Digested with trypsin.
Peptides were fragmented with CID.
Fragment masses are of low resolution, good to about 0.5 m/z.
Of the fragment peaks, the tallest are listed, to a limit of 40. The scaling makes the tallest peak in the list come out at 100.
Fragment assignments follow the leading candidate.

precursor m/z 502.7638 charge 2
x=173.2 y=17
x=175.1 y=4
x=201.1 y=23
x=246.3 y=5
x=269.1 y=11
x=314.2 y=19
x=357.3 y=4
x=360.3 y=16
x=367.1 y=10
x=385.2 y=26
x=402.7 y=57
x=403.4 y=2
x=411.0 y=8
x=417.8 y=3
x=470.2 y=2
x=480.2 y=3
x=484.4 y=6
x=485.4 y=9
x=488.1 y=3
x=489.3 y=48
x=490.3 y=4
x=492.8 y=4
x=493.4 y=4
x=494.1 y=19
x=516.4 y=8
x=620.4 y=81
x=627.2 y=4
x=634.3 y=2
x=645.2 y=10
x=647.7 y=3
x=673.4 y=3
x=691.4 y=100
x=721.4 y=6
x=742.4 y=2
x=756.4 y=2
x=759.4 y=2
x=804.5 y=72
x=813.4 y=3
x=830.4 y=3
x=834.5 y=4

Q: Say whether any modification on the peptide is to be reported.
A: No, there is none to report.

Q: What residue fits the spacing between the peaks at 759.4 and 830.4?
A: Gap: 71.0 | Match: alanine (A) | Residue mass: 71.0

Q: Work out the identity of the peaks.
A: 175.1 (y1 +R), 246.3 (y2 +A), 360.3 (y3 +N), 489.3 (y4 +E), 620.4 (y5 +M), 691.4 (y6 +A), 804.5 (y7 +L), 402.7 (y7++), 201.1 (b2 +SL), 314.2 (b3 +L), 385.2 (b4 +A), 516.4 (b5 +M), 759.4 (b7 +EN), 830.4 (b8 +A), 673.4 (y6-H2O), 742.4 (b7-NH3), 813.4 (b8-NH3), 173.2 (a2), 357.3 (a4), 494.1 (precursor-H2O++), 490.3 (y4 M+1)

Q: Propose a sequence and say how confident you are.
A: SLLAMENAR [confident]

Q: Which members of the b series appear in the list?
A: b2, b3, b4, b5, b7 and b8.

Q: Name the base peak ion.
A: You are looking at y6 at m/z 691.4, which corresponds to the last 6 residues (AMENAR), charge 1+.